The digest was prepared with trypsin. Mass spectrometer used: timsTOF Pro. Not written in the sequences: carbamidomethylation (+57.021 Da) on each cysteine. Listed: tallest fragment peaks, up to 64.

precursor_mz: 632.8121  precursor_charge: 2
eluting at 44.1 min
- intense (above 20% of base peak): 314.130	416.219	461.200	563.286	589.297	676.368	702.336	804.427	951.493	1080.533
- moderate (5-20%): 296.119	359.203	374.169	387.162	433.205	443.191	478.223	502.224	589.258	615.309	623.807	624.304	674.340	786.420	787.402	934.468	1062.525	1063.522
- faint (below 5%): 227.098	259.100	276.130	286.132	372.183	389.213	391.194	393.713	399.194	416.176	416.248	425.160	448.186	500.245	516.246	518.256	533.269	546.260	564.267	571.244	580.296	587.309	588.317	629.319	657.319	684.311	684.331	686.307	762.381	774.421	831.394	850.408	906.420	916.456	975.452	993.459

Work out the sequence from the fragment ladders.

Precursor record: m/z 632.8121 | charge 2+ | neutral mass 1263.610 Da.

y series, C-terminal end first, starting from the mass of water plus a proton (19.018):
y ion 359.203: +340.185 = a gap that this step does not resolve
y ion 416.219: +57.016 = G
y ion 563.286: +147.067 = F
y ion 676.368: +113.082 = L/I
y ion 804.427: +128.059 = Q
y ion 951.493: +147.066 = F
y ion 1080.533: +129.040 = E
How far from the last y ion to MH+? 184.08 = perhaps P + S (order unknown)

The b-ion series, read from the N-terminus, with a start of 1.007 (one proton):
b ion 314.130: +313.123 = a gap that this step does not resolve
b ion 461.200: +147.070 = F
b ion 589.258: +128.058 = Q
b ion 702.336: +113.078 = L/I
b ion 906.420: +204.084 = perhaps F + G (order unknown)
b ion 993.459: +87.039 = S
The last b ion falls 253.15 short of MH+ minus water, which corresponds to perhaps P + R (order unknown)

From these steps alone: <184.08>EFQLFGS<253.15>. L stands for leucine or isoleucine, which have the same mass.

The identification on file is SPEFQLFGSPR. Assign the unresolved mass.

Gap 184.08 -> SP (184.085)
Gap 253.15 -> PR (253.154)
Whole peptide: calculated 1263.625 Da, measured 1263.610.

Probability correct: 99%
Identified fragments: 359.203 is y3 | 416.219 is y4 | 563.286 is y5 | 676.368 is y6 | 804.427 is y7 | 951.493 is y8 | 1080.533 is y9 | 589.297 is y10(2+) | 314.130 is b3 | 461.200 is b4 | 589.258 is b5 | 702.336 is b6 | 906.420 is b8 | 993.459 is b9 | 399.194 is y4-NH3 | 546.260 is y5-NH3 | 786.420 is y7-H2O | 787.402 is y7-NH3 | 393.713 is y7-H2O(2+) | 934.468 is y8-NH3 | 1062.525 is y9-H2O | 580.296 is y10-H2O(2+) | 296.119 is b3-H2O | 443.191 is b4-H2O | 571.244 is b5-H2O | 684.331 is b6-H2O | 831.394 is b7-H2O | 975.452 is b9-H2O | 286.132 is a3 | 433.205 is a4 | 674.340 is a6 | 623.807 is p-H2O(2+) | 624.304 is p-NH3(2+) | 227.098 is PE internal | 276.130 is FQ internal | 374.169 is PEF internal | 389.213 is FQL internal | 502.224 is PEFQ internal | 518.256 is EFQL internal | 615.309 is PEFQL internal | 1063.522 is y9-H2O+i